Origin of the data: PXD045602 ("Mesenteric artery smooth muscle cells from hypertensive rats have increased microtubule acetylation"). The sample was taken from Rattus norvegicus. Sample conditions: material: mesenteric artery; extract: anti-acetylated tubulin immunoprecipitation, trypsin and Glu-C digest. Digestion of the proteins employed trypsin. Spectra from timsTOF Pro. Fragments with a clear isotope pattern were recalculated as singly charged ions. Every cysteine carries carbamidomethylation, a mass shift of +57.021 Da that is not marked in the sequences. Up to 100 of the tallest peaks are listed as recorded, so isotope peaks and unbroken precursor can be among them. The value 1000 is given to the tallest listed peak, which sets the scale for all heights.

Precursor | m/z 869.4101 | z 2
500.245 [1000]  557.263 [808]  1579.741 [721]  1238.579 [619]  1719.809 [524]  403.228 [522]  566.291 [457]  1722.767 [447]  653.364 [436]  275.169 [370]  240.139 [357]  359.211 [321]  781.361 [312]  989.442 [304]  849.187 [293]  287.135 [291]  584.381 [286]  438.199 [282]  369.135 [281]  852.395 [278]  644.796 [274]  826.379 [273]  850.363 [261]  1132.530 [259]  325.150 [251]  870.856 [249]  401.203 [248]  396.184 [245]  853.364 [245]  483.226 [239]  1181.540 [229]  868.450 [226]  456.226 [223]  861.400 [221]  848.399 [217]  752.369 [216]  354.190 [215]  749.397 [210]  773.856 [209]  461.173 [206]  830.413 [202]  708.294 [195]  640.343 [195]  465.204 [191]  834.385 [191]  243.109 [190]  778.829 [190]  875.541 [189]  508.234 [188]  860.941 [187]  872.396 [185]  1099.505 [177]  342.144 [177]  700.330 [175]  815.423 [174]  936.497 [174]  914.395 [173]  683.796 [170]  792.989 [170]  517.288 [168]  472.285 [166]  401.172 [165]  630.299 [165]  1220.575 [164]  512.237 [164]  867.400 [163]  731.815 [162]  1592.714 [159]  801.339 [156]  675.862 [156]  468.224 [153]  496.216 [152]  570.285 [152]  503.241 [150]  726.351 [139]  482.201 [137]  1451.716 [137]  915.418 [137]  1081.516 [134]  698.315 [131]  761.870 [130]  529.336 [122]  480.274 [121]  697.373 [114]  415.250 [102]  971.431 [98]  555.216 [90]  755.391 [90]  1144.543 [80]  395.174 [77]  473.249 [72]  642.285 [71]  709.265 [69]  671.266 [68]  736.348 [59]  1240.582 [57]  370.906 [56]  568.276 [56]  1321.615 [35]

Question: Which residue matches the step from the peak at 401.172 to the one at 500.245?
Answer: The spacing comes out at 99.073. That corresponds to valine (V), residue mass 99.068.

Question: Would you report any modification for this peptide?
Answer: None.

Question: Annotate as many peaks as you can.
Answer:
mz,ion
275.169,y2
403.228,y3
566.291,y4
752.369,y5
867.400,y6
1181.540,y9
1238.579,y10
1451.716,y12
726.351,y12++
1579.741,y13
287.135,b3
401.172,b4
500.245,b5
557.263,b6
850.363,y6-NH3
1220.575,y10-H2O
781.361,y13-H2O++
483.226,b5-NH3

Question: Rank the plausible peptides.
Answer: ASQNVGTNVDWYQQK
Chance of being right: 99%

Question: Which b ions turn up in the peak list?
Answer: b3, b4, b5 and b6.

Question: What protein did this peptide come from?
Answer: Ig-like domain-containing protein (AABR07060872.1, A0A8I6AAY0), residues 25 to 39.